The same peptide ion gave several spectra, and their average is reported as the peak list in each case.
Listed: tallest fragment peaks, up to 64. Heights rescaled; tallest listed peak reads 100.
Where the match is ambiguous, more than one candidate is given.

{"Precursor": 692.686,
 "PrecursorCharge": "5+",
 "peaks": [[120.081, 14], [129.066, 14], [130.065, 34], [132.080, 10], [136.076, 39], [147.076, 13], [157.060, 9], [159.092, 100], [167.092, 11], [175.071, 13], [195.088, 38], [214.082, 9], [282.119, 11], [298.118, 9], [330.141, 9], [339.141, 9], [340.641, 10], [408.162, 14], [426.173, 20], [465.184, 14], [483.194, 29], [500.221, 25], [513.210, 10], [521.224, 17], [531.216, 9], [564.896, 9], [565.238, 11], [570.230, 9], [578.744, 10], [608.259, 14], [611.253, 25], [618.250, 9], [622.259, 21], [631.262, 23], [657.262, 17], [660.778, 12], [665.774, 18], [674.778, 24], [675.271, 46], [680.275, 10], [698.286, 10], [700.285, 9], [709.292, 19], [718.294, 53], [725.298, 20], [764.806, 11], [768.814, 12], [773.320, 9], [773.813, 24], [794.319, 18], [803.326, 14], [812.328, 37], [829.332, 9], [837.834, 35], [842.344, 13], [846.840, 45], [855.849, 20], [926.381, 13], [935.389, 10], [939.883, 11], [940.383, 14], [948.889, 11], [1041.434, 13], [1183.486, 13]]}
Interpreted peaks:
120.081	immonium F
136.076	immonium Y
159.092	immonium W
167.092	a2
175.071	y2-H2O
195.088	b2
282.119	b3
330.141	y3
339.141	b4
340.641	b8-H2O 2+
408.162	b5-H2O
426.173	b5
465.184	b6-H2O
483.194	b6
513.210	y6-H2O
521.224	y11 2+
531.216	y6
611.253	b7
618.250	y7
622.259	y13-H2O 2+
631.262	y13 2+
657.262	y8-H2O
660.778	b14 2+
665.774	y14-H2O 2+
674.778	y14 2+
675.271	y8
680.275	b8-H2O
698.286	b8
709.292	y15-H2O 2+
718.294	y15 2+
725.298	b15 2+
768.814	b16 2+
773.320	y16-H2O 2+
773.813	y16-NH3 2+
794.319	y9-H2O
803.326	b17-H2O 2+
812.328	y9
842.344	b10
846.840	b18-H2O 2+
855.849	b18 2+
939.883	b19-H2O 2+
940.383	y10
948.889	b19 2+
1041.434	y11
1183.486	b13
Likeliest peptide: HGSGSGQSSGFGHHESSSWQSSGYTQHGSGSGHSS
Estimated confidence: 99%
Chemical formula: C140H195N49O56; Calculated monoisotopic mass: 3458.3917 Da; Organism: Homo sapiens; Order taken from the database: H1-G2, S9-G10, F11-H13, G23-Y24, G30-G32, H33-S35

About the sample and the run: Biological source: Homo sapiens. The data were collected using HCD fragmentation.